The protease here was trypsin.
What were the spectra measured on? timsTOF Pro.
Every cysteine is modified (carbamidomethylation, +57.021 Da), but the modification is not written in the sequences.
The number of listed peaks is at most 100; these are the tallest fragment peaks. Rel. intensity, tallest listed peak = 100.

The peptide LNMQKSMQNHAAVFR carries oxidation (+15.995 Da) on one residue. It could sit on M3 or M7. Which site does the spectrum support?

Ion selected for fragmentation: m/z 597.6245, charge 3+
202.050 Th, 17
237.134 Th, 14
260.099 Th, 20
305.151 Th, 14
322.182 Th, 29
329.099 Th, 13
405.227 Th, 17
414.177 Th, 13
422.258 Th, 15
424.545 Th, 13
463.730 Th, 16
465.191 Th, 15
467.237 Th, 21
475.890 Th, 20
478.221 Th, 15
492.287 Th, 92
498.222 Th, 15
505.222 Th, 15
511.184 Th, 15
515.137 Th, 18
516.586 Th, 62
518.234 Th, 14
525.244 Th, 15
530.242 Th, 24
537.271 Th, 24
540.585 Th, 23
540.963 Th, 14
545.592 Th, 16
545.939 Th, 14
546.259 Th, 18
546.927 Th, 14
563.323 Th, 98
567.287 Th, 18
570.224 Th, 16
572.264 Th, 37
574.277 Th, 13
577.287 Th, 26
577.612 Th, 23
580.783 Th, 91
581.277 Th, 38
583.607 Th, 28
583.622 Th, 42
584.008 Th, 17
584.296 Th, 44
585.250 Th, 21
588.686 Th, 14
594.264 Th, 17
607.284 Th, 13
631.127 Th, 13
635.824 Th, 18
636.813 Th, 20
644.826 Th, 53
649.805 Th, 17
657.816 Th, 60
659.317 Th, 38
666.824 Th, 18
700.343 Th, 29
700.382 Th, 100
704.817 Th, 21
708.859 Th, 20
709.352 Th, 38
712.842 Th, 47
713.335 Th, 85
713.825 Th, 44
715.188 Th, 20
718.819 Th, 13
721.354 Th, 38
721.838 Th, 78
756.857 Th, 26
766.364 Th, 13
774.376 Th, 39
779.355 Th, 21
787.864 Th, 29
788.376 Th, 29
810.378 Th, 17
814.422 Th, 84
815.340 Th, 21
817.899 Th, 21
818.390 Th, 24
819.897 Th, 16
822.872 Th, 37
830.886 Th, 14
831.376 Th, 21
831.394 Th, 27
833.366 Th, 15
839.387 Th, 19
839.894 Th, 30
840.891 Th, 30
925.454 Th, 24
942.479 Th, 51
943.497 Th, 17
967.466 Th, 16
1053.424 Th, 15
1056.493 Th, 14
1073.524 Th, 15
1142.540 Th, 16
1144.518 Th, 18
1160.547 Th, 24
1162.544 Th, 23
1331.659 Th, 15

Putting the modification on M3 matches y10 2+ at 580.783, y11 2+ at 644.826 and y10 at 1160.547; putting it on M7 does not. Site assignment: M3 (LNM[Oxidation]QKSMQNHAAVFR).

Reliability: 99%
Peaks accounted for: 322.182 y2; 492.287 y4; 518.234 NM[Oxidation]QK internal; 537.271 y9 2+; 546.259 b9 2+; 563.323 y5; 572.264 y10-NH3 2+; 580.783 y10 2+; 635.824 y11-H2O 2+; 644.826 y11 2+; 700.343 b6-H2O; 700.382 y6; 708.859 y12 2+; 814.422 y7; 830.886 y14-NH3 2+; 831.394 b7-H2O; 839.387 y14 2+; 839.894 y14 2+ M+1; 925.454 y8-NH3; 942.479 y8; 1056.493 y9-NH3; 1073.524 y9; 1142.540 y10-H2O; 1160.547 y10